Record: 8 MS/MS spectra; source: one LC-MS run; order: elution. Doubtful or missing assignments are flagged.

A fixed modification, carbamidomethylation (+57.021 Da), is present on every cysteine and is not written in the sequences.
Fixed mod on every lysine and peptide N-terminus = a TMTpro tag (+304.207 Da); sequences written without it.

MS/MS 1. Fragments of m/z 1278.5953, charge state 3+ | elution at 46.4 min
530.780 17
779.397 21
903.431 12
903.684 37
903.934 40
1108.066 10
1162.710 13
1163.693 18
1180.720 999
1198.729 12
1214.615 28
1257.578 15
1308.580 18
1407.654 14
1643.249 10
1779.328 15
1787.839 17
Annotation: 1308.580 b9+, 1407.654 b10+, 1108.066 y15-H3PO4++, 1214.615 y17-H3PO4++, 903.431 b5-H2O+, 1643.249 b25-H3PO4++
Peptide: MENQNTGNDVNSGN(deam)SENAEKS(ph)EQSEK
How sure: doubtful
Other candidates: MENQNTGNDVNSGNSEN(deam)AEKS(ph)EQSEK (doubtful); MENQNTGNDVNSGNSENAEKSEQS(ph)EK picked at isotope +1 (doubtful); MENQNTGNDVNSGNSENAEKS(ph)EQSEK picked at isotope +1 (doubtful)

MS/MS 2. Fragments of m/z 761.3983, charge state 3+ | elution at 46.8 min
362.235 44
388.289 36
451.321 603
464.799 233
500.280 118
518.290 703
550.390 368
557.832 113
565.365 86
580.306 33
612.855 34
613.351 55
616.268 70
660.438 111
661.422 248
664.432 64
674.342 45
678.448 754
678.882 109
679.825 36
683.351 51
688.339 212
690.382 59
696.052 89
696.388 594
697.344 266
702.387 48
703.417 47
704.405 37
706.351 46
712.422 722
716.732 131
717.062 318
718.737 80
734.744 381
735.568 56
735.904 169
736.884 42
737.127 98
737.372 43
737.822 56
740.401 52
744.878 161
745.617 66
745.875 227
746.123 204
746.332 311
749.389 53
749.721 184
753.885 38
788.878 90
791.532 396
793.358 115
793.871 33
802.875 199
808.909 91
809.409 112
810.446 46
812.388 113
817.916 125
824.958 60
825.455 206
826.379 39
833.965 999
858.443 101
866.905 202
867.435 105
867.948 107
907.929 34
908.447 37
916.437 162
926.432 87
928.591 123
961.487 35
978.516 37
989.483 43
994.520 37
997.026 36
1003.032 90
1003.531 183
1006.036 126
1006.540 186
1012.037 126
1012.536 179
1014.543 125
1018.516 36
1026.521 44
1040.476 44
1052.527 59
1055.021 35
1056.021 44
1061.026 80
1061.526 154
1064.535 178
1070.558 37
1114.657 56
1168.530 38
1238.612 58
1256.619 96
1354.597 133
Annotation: 451.321 y1+, 550.390 y2+, 678.448 y3+, 791.532 y4+, 928.591 y5+, 464.799 y5++, 1114.657 y7+, 557.832 y7++, 678.882 y9++, 735.904 y10++, 833.965 y12++, 362.235 b1+, 616.268 b3+, 812.388 b5+, 926.432 b6+, 1040.476 b7+, 1168.530 b8+, 1354.597 b10+, 746.332 b11++, 802.875 b12++, 866.905 b13++, 916.437 b14++, 660.438 y3-H2O+, 661.422 y3-NH3+, 612.855 y8-H2O++, 613.351 y8-NH3++, 824.958 y12-H2O++, 825.455 y12-NH3++, 518.290 b3-H3PO4+, 1070.558 b8-H3PO4+, 1256.619 b10-H3PO4+, 697.344 b11-H3PO4++, 737.822 b11-NH3++, 753.885 b12-H3PO4++, 793.871 b12-H2O++, 817.916 b13-H3PO4++, 907.929 b14-NH3++
Peptide: GSS(ph)PVNNQGEHIQVK
How sure: fairly confident
Other candidates: GS(ph)SPVNNQGEHIQVK (doubtful)
Too few site-determining ions to place the modification firmly.

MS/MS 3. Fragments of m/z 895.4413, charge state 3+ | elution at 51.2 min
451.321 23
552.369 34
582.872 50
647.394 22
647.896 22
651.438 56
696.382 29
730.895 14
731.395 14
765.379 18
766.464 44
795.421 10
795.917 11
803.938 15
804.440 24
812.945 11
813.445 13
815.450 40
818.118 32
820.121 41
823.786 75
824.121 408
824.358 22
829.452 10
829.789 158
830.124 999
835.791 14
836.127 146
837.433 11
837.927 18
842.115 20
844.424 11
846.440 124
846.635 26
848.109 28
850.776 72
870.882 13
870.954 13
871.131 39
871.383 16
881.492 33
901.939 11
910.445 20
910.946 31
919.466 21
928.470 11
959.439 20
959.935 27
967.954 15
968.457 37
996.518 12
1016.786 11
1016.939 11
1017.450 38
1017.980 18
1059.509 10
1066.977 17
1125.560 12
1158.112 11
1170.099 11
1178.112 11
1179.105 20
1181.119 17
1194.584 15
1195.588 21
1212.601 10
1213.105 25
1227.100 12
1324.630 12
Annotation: 451.321 y1+, 552.369 y2+, 651.438 y3+, 766.464 y4+, 881.492 y5+, 996.518 y6+, 1125.560 y7+, 696.382 b6++, 959.439 b10++, 1016.939 b11++, 1194.584 y8-H3PO4+, 582.872 b5-H3PO4++, 647.394 b6-H3PO4++, 730.895 b7-H3PO4++, 795.421 b8-H3PO4++, 910.445 b10-H3PO4++, 967.954 b11-H3PO4++, 647.896 b6-H3PO4++ M+1, 731.395 b7-H3PO4++ M+1, 795.917 b8-H3PO4++ M+1, 910.946 b10-H3PO4++ M+1, 959.935 b10++ M+1, 968.457 b11-H3PO4++ M+1, 1017.450 b11++ M+1, 1195.588 y8-H3PO4+ M+1
Peptide: RKTS(ph)TES(ph)EDDDVTK picked at isotope +1
How sure: tentative
Other candidates: RKTST(ph)ES(ph)EDDDVTK picked at isotope +1 (doubtful); RKT(ph)STES(ph)EDDDVTK picked at isotope +1 (doubtful)
Too few site-determining ions to place the modification firmly.

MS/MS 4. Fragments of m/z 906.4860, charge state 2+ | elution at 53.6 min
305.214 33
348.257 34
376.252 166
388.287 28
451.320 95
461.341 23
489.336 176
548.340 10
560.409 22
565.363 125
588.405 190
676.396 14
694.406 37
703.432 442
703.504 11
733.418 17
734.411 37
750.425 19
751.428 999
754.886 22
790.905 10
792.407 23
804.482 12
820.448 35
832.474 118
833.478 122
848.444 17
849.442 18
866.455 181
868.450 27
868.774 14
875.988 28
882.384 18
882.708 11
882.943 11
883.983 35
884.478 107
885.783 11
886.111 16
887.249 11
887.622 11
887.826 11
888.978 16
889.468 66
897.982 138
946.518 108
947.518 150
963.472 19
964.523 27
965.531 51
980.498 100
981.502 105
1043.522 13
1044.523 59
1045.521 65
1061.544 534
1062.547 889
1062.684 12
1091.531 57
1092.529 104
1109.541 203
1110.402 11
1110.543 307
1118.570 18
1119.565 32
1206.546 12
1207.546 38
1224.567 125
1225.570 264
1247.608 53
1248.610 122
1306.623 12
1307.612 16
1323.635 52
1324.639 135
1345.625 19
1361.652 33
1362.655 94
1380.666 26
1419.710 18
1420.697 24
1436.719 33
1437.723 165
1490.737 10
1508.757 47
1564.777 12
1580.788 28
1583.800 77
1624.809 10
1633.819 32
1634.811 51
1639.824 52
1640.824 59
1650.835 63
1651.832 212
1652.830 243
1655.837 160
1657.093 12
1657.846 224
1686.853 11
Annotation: 451.320 y1+, 565.363 y2+, 694.406 y3+, 751.428 y4+, 866.455 y5+, 980.498 y6+, 1109.541 y7+, 1224.567 y8+, 1323.635 y9+, 1436.719 y10+, 376.252 b1+, 489.336 b2+, 588.405 b3+, 703.432 b4+, 832.474 b5+, 946.518 b6+, 1061.544 b7+, 1118.570 b8+, 1247.608 b9+, 1361.652 b10+, 548.340 y2-NH3+, 676.396 y3-H2O+, 733.418 y4-H2O+, 848.444 y5-H2O+, 963.472 y6-NH3+, 1091.531 y7-H2O+, 1206.546 y8-H2O+, 1207.546 y8-NH3+, 1044.523 b7-NH3+, 348.257 a1+, 461.341 a2+, 560.409 a3+, 804.482 a5+, 305.214 tag ion, 833.478 b5+ M+1, 849.442 y5-H2O+ M+1, 981.502 y6+ M+1, 1045.521 b7-NH3+ M+1
Peptide: ALVDENN(deam)GENK
How sure: confident

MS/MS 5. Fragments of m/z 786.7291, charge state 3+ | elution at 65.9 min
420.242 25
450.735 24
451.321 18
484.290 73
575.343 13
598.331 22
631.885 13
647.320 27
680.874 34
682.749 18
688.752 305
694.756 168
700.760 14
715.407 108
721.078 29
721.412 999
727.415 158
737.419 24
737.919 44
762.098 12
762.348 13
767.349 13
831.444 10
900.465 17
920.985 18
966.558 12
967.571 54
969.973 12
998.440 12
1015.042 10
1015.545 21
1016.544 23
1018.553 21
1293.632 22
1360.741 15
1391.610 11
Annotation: 451.321 y1+, 831.444 y4+, 998.440 y5+, 1391.610 y8+, 969.973 y10++, 420.242 b1+, 967.571 b3+, 484.290 b3++, 1360.741 b6+, 680.874 b6++, 900.465 y5-H3PO4+, 450.735 y5-H3PO4++, 1293.632 y8-H3PO4+, 647.320 y8-H3PO4++, 920.985 y10-H3PO4++, 575.343 b5-H3PO4++, 631.885 b6-H3PO4++
Peptide: DKDS(ph)IIS(ph)GRS(ph)K
How sure: confident

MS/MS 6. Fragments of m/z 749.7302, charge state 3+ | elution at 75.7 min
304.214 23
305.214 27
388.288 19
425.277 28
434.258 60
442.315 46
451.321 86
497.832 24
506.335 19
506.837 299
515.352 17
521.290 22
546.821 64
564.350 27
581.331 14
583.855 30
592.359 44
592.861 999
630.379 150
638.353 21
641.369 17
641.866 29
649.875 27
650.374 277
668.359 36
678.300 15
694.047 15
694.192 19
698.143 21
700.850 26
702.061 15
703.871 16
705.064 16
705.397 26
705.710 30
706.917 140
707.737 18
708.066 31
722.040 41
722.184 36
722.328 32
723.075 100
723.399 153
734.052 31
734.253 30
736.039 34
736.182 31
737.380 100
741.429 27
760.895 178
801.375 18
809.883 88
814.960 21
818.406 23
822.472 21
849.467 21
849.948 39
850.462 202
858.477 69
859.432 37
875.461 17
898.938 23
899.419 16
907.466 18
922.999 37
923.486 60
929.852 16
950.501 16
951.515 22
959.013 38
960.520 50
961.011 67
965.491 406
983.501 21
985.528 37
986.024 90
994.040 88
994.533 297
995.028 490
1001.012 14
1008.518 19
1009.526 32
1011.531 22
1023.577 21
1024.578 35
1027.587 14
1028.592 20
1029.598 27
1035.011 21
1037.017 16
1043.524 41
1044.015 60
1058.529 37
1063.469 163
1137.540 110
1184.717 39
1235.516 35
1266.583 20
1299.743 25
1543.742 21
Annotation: 451.321 y1+, 442.315 y2++, 506.837 y3++, 564.350 y4++, 1184.717 y5+, 592.861 y5++, 1299.743 y6+, 650.374 y6++, 706.917 y7++, 907.466 y10++, 434.258 b1+, 521.290 b2+, 668.359 b3+, 1063.469 b6+, 1235.516 b8+, 898.938 b10++, 497.832 y3-H2O++, 583.855 y5-H2O++, 641.369 y6-H2O++, 641.866 y6-NH3++, 741.429 y8-H3PO4++, 814.960 y9-H3PO4++, 858.477 y10-H3PO4++, 737.380 b4-H3PO4+, 850.462 b5-H3PO4+, 965.491 b6-H3PO4+, 1137.540 b8-H3PO4+, 1266.583 b9-H3PO4+, 849.948 b10-H3PO4++, 305.214 tag ion
Peptide: ESFS(ph)IN(deam)GDEKK
How sure: fairly confident

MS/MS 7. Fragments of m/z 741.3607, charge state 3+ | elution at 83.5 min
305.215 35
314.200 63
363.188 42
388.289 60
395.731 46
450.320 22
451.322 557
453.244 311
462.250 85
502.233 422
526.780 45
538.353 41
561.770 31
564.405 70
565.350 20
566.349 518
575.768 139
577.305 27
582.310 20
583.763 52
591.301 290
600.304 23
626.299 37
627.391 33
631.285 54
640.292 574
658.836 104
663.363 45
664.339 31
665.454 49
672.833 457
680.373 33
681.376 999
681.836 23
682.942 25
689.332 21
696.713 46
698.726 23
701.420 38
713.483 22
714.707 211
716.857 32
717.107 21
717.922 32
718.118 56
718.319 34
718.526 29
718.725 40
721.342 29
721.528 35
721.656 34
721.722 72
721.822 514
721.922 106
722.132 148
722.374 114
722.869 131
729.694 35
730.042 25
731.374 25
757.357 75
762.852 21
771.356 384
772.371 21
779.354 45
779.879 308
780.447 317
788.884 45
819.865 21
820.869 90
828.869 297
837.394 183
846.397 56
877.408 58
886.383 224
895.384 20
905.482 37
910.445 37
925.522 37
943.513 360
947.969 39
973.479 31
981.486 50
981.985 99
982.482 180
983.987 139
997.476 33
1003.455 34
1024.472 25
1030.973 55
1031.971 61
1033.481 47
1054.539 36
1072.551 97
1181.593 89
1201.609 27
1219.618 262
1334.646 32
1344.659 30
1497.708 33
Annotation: 451.322 y1+, 566.349 y2+, 681.376 y3+, 780.447 y4+, 943.513 y5+, 1072.551 y6+, 1219.618 y7+, 1334.646 y8+, 1497.708 y9+, 363.188 b3++, 1003.455 b5+, 502.233 b5++, 575.768 b6++, 640.292 b7++, 721.822 b8++, 771.356 b9++, 828.869 b10++, 886.383 b11++, 663.363 y3-H2O+, 1054.539 y6-H2O+, 1201.609 y7-H2O+, 627.391 b3-H3PO4+, 314.200 b3-H3PO4++, 395.731 b4-H3PO4++, 905.482 b5-H3PO4+, 453.244 b5-H3PO4++, 526.780 b6-H3PO4++, 1181.593 b7-H3PO4+, 591.301 b7-H3PO4++, 631.285 b7-H2O++, 1344.659 b8-H3PO4+, 672.833 b8-H3PO4++, 722.374 b9-H3PO4++, 779.879 b10-H3PO4++, 819.865 b10-H2O++, 837.394 b11-H3PO4++, 305.215 tag ion
Peptide: PRS(ph)YDFEYVDDK
How sure: confident

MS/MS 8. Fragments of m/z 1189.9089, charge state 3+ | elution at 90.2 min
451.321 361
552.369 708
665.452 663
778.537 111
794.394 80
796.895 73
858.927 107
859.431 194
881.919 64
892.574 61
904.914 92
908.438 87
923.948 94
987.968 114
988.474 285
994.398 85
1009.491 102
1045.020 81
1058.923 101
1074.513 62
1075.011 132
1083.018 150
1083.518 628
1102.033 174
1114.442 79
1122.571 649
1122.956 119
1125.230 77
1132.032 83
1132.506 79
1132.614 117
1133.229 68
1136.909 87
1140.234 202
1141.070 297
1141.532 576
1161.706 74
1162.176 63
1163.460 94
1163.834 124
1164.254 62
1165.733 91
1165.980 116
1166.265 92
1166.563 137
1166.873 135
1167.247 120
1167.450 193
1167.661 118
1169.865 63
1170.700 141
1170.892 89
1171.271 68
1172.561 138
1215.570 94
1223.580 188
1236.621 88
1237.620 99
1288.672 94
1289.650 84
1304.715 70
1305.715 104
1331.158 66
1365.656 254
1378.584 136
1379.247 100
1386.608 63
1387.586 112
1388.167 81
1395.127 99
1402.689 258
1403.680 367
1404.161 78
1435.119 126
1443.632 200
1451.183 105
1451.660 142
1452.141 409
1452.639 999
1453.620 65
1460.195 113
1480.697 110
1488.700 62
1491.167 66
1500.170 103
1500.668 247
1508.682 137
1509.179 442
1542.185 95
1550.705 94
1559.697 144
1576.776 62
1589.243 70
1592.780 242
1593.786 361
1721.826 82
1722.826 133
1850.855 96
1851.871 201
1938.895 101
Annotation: 451.321 y1+, 552.369 y2+, 665.452 y3+, 778.537 y4+, 892.574 y5+, 1402.689 y9+, 858.927 y12++, 987.968 y14++, 794.394 b5+, 908.438 b6+, 1009.491 b7+, 1122.571 b8+, 1236.621 b9+, 1365.656 b10+, 1592.780 b12+, 1721.826 b13+, 1850.855 b14+, 1304.715 y9-H3PO4+, 859.431 y12++ M+1, 988.474 y14++ M+1, 1237.620 b9+ M+1, 1305.715 y9-H3PO4+ M+1, 1593.786 b12+ M+1, 1722.826 b13+ M+1, 1851.871 b14+ M+1
Peptide: SSNSNNTINENIEESNINDS(ph)NNIITK picked at isotope +1
How sure: fairly confident

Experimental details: Sampled organism(s): Plasmodium falciparum 3D7. Conditions of this sample: strain: 3D7; material: schizonts; treatment: compound 2 for 2 h then washout for 15 min; extract: phosphopeptides (SMOAC TiO2 and Fe-NTA), high pH reversed-phase fraction; tmt mix: PKG-GFP control, pkg T695A and pkg T695E lines (rapamycin treated), 3 biological x 2 technical replicates; fraction: 4. Peptides were generated by digestion with trypsin. Fragmentation by CID; spectra measured on Orbitrap Eclipse.